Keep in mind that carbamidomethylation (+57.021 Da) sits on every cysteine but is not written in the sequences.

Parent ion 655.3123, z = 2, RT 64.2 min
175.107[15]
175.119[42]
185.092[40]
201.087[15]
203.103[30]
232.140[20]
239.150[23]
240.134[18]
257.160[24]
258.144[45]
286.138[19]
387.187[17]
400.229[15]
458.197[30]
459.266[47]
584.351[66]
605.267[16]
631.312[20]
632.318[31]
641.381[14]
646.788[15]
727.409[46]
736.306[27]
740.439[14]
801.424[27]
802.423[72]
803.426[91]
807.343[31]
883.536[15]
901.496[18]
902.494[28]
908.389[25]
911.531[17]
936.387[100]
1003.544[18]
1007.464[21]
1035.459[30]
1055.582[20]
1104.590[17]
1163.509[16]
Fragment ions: 936.39 b8 | 258.14 y2-NH3 | 807.34 b7 | 1035.46 b9 | 458.20 b4 | 736.31 b6 | 908.39 a8 | 257.16 y2-H2O | 1007.46 a9 | 605.27 b5 | 1163.51 b10
Top hit: RGEDFMAEVQK
Match probability: 99%
Next best: none in contention
Calculated monoisotopic mass: 1308.6132 Da
Precursor error: -2.4 ppm
Explained intensity: 30%
Bond coverage: 7 of 10
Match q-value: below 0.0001
Protein: UDP-N-acetylmuramoylalanine--D-glutamate ligase (murD, Q5LU71)
Location: 452-462
Organism: Ruegeria pomeroyi
Observed mass: 1308.610 Da
Probably co-isolated: VRDSIVAGIPAGR/2 at m/z 655.88, with 175.12 y1 | 232.14 y2 | 400.23 y4 | 740.44 y8 | 911.53 b9 | 1055.58 y11

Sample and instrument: Species listed for the study: Alteromonas macleodii and Ruegeria pomeroyi DSS-3. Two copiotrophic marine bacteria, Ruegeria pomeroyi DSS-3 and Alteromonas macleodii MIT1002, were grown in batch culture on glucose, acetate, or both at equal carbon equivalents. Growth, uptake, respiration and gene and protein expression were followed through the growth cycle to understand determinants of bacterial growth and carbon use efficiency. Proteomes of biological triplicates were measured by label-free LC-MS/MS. Conditions of this sample: strain: DSS-3; material: cells; medium: acetate. Digest: trypsin. Instrument: Orbitrap Fusion.